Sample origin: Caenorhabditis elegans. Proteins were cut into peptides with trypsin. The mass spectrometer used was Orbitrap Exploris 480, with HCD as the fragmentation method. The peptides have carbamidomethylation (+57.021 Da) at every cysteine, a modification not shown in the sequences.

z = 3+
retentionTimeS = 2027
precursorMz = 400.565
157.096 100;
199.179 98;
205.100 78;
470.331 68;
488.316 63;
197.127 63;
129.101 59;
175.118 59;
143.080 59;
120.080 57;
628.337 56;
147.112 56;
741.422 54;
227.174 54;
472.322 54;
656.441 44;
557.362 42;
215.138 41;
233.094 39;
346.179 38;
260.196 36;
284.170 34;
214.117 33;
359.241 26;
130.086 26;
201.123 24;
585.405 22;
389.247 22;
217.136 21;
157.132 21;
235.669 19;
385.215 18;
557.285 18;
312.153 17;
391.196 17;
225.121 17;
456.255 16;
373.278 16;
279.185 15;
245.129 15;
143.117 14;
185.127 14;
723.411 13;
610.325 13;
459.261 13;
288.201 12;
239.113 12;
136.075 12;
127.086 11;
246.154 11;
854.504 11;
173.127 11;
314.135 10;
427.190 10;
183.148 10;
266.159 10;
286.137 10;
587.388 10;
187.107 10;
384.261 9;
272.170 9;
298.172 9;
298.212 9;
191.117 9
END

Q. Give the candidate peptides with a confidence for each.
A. TMLIIATATHK 99%

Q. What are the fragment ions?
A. 129.10 = y1-18 | 130.09 = y1-17 | 147.11 = y1 | 205.10 = a2 | 233.09 = b2 | 266.16 = y2-18 | 284.17 = y2 | 298.21 = internal IIA | 346.18 = b3 | 385.22 = y3 | 456.26 = y4 | 459.26 = b4 | 610.33 = y6-18 | 628.34 = y6 | 723.41 = y7-18 | 741.42 = y7 | 854.50 = y8

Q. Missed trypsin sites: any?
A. Count: 0.

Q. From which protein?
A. Splicing factor 3B subunit 3 (teg-4, O44985), residues 285 to 295.

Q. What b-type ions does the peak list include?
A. b2, b3 and b4.

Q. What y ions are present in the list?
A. y1, y2, y3, y4, y6, y7 and y8.